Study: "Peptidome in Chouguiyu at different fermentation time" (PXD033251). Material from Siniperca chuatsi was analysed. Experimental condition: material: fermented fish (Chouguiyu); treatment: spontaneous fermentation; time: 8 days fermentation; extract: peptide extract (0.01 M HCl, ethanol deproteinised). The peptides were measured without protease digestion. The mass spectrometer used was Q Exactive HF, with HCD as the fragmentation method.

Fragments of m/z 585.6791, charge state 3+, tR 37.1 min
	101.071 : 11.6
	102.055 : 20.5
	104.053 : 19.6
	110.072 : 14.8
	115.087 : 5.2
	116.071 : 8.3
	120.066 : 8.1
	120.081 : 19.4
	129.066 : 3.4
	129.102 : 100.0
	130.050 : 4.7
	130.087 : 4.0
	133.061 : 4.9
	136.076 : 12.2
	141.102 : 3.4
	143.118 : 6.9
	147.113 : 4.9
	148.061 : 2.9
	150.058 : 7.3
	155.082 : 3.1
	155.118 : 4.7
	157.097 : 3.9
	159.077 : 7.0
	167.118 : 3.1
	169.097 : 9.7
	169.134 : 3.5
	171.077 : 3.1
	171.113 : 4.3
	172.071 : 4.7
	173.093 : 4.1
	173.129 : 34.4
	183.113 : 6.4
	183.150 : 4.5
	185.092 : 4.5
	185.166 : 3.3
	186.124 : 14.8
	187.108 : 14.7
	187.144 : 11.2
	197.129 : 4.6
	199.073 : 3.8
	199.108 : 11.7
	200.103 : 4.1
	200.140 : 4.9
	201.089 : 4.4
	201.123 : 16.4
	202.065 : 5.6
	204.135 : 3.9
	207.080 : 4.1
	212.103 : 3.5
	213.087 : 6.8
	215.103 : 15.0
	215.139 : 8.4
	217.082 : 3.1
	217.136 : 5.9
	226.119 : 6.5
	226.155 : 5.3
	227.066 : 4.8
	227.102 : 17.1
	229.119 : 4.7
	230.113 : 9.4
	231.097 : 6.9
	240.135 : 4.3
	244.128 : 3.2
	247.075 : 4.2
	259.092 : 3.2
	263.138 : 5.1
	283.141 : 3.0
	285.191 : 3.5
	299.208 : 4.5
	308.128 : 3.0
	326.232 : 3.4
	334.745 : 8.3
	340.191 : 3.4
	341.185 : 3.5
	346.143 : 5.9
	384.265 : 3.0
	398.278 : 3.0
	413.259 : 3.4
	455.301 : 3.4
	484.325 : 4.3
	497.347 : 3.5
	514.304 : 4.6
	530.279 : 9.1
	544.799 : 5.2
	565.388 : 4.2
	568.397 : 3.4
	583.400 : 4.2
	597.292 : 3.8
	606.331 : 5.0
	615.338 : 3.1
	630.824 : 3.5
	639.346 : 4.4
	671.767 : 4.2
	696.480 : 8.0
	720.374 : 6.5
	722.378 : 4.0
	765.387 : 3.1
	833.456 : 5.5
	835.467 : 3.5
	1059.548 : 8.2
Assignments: 150.058 = y1 +M, 207.080 = y2 +G, 308.128 = y3 +T, 606.331 = y6 +GKL, 720.374 = y7 +N, 833.456 = y8 +L, 1059.548 = y10 +PE, 530.279 = y10^2, 200.140 = b2 +KA, 299.208 = b3 +V, 484.325 = b5 +GK, 583.400 = b6 +V, 696.480 = b7 +I, 183.113 = b2-NH3, 141.102 = b3-H2O^2, 565.388 = b6-H2O, 102.055 = Imm-E, 104.053 = Imm-M
Candidate: KAVGKVIPELNGKLTGM - very likely
Chemical formula: C78H139N21O22S
Calculated mass: 1754.0124 Da
Precursor mass error: +1.7 ppm
Matched intensity: 17%
Cleavages seen: 11 of 16
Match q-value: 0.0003
Source protein: Glyceraldehyde-3-phosphate dehydrogenase (D7RF66)